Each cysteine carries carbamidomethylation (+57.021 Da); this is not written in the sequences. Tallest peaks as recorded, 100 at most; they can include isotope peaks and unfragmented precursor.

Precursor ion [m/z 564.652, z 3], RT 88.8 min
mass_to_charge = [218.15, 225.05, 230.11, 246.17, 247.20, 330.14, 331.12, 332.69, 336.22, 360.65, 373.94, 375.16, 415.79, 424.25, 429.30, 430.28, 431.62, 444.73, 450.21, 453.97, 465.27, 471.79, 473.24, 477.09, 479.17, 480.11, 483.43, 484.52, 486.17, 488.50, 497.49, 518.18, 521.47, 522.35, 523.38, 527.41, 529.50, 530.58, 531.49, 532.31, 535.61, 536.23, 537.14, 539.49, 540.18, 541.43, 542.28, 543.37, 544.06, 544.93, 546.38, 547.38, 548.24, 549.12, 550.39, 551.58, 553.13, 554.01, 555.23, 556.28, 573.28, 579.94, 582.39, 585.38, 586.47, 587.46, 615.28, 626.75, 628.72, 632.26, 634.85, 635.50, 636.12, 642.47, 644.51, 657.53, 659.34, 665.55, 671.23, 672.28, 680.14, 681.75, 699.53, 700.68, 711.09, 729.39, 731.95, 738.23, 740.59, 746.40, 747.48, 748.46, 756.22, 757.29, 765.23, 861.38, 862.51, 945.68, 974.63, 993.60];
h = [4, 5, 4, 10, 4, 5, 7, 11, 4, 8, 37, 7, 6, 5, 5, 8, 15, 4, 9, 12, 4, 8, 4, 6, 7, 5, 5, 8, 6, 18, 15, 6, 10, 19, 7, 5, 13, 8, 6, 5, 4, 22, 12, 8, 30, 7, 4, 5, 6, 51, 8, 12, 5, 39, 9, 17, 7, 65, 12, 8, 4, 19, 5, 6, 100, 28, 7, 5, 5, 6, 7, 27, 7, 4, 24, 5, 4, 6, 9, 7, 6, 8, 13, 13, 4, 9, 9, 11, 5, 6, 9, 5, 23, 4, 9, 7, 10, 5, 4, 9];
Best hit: TKFSSPVDMLGVVLAK - firm, 99%
Mods: none
Monoisotopic mass: 1690.9328 Da
Bonds covered: 7 of 15
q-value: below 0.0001
Protein: Nebulin (Neb, A0A571BF58)
Location: 4051-4066
Precursor neutral mass: 1690.934 Da
Marked peaks: 218.15 y2, 230.11 b2, 488.50 b9-H2O 2+, 497.49 b9 2+, 529.50 y5, 544.93 b10-H2O 2+, 554.01 b10 2+, 586.47 y6, 587.46 y6 13C, 699.53 y7, 731.95 y14 2+, 738.23 b14 2+, 747.48 b7, 748.46 b7 13C, 862.51 b8, 945.68 y9, 993.60 b9

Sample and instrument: The sample was sourced from Mus musculus. Proteolysis: trypsin. MS used: LTQ Orbitrap Elite. The fragment scans are low resolution (about ±0.5 m/z).